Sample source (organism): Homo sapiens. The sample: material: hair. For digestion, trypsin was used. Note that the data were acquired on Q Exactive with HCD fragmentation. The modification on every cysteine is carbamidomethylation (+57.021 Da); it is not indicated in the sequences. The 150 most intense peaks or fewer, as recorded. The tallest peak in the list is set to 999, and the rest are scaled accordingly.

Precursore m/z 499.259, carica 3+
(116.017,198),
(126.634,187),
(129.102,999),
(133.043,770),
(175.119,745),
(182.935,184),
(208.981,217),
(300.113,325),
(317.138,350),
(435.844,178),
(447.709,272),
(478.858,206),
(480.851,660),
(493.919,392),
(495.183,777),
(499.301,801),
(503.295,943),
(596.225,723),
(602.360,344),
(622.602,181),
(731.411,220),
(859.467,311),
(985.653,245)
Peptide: KQNHEQEVNTLR
Match confidence: 90%
Modifications: none; Elemental formula: C61H102N22O22; Theoretical neutral mass: 1494.7539 Da; Backbone bonds with an ion: 5 of 11; Precursor neutral mass: 1494.755 Da; Peptide ends: one end was not made by the enzyme
Ion assignments: 175.119 [y(1)]; 447.709 [b(7) 2+]; 503.295 [y(4)]; 602.360 [y(5)]; 731.411 [y(6)]; 859.467 [y(7)]